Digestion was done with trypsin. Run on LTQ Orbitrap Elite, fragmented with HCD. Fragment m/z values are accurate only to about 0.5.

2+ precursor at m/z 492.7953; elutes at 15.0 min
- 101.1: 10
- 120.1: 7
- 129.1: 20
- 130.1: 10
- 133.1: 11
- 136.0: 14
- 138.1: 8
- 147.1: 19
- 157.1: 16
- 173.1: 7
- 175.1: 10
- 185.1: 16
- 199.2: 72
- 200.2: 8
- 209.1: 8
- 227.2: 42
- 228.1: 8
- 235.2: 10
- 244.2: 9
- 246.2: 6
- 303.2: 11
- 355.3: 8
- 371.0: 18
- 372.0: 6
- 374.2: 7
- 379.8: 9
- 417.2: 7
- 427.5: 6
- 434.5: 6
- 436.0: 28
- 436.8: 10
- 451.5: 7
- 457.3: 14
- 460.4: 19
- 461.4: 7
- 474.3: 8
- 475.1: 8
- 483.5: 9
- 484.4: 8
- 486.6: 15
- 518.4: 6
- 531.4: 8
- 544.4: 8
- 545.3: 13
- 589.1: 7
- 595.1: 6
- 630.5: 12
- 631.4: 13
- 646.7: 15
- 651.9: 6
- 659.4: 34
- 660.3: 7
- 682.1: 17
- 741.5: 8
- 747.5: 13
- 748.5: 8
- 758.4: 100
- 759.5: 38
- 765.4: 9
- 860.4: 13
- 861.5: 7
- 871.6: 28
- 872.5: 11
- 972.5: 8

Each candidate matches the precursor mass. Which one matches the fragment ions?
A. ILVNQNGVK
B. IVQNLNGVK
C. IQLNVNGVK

ILVNQNGVK, candidate A. Totals of matched b and y ions: 13 for A, 8 for B and 11 for C.

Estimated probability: 99%
Fragment ions: 129.1 (y1-H2O) | 147.1 (y1) | 199.2 (a2) | 227.2 (b2) | 246.2 (y2) | 303.2 (y3) | 379.8 (y7++) | 417.2 (y4) | 545.3 (y5) | 659.4 (y6) | 660.3 (y6 M+1) | 741.5 (y7-NH3) | 758.4 (y7) | 759.5 (y7 M+1) | 871.6 (y8) | 872.5 (y8 M+1)